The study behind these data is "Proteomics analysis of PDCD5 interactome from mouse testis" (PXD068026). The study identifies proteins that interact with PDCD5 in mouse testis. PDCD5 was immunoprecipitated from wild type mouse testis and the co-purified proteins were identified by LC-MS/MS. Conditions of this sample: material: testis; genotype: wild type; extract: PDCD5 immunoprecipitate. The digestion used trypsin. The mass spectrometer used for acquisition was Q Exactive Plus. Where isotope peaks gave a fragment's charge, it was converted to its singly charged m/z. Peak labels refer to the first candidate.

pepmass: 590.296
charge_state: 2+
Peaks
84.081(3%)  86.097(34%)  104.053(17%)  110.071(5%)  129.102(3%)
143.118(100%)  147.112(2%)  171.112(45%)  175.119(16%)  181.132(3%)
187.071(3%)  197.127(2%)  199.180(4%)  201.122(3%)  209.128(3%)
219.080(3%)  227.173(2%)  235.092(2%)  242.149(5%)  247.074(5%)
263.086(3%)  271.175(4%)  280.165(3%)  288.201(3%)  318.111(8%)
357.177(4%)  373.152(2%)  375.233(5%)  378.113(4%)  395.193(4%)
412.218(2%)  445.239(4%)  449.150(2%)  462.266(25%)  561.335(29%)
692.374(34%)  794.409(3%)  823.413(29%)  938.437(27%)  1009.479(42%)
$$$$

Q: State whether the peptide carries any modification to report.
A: No.

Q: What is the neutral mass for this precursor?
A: (m/z − 1.00728) × 2 = 1178.577 Da.

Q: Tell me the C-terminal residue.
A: Arginine, i.e. R.

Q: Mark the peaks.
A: 86.10 = imm. L/I, 104.05 = imm. M, 143.12 = a2, 171.11 = b2, 175.12 = y1, 187.07 = int. AD, 201.12 = int. SI, 219.08 = int. DM-CO, 235.09 = int. MM-CO, 242.15 = b3, 247.07 = int. DM, 263.09 = int. MM, 271.18 = y2-NH3, 288.20 = y2, 318.11 = int. ADM, 357.18 = b4, 375.23 = y3, 378.11 = int. DMM, 445.24 = y4-NH3, 449.15 = int. ADMM, 462.27 = y4, 561.34 = y5, 692.37 = y6, 823.41 = y7, 938.44 = y8, 1009.48 = y9

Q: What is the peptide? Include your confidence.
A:
1) GIADMMVSSIR 99%

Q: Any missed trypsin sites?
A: No site was missed.

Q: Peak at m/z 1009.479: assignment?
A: Peak at m/z 1009.479, assigned y9: the last 9 residues (ADMMVSSIR), charge 1+.

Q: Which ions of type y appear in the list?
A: y1, y2, y3, y4, y5, y6, y7, y8 and y9.

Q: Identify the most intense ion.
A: What appears at m/z 143.118 is a2, namely the first 2 residues (GI), charge 1+, minus CO.